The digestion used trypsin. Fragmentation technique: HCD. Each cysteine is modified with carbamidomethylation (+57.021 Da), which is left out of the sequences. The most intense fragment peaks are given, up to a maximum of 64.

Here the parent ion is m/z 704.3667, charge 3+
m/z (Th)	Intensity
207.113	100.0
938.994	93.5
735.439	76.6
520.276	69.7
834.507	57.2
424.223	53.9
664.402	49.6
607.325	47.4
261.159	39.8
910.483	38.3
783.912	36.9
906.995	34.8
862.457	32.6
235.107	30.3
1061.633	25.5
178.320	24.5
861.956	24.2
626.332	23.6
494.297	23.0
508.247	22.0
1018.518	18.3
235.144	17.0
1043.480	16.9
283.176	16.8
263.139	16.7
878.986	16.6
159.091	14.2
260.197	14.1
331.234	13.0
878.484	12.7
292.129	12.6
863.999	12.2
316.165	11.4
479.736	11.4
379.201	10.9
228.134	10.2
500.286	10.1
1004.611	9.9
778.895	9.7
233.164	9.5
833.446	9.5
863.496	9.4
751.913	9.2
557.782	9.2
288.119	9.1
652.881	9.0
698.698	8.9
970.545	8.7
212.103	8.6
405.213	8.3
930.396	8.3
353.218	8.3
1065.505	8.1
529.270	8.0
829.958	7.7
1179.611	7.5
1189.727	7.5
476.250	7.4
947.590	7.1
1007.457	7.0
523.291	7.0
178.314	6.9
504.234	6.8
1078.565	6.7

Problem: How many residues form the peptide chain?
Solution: It contains 21 residues.

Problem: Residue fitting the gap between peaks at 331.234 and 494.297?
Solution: Here the gap is 163.063, a match for tyrosine (Y) with its residue mass of 163.063.

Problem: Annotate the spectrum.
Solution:
a2: 207.113
GPG internal: 212.103
GGI internal: 228.134
b2: 235.107
y2: 260.197
b3: 292.129
y3: 331.234
AGIY internal: 405.213
y4: 494.297
y18+++: 607.325
y19+++: 626.332
y13++: 652.881
y6: 664.402
y7: 735.439
y15-CH4SO++: 751.913
y15++: 783.912
y17-CH4SO++: 829.958
y16++: 833.446
y8: 834.507
y17++: 861.956
y17++ 13C: 862.457
y18-CH4SO++: 878.484
y18-CH4SO++ 13C: 878.986
y19-CH4SO++: 906.995
y18++: 910.483
y19++: 938.994
y9: 947.590
y10: 1004.611
b11-CH4SO: 1043.480
y11: 1061.633
y12: 1189.727

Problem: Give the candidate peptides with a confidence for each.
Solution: AYGPGVM[+15.9949]DDKGGIVAGIYALK
Posterior probability: 0.99
Runners-up: none in contention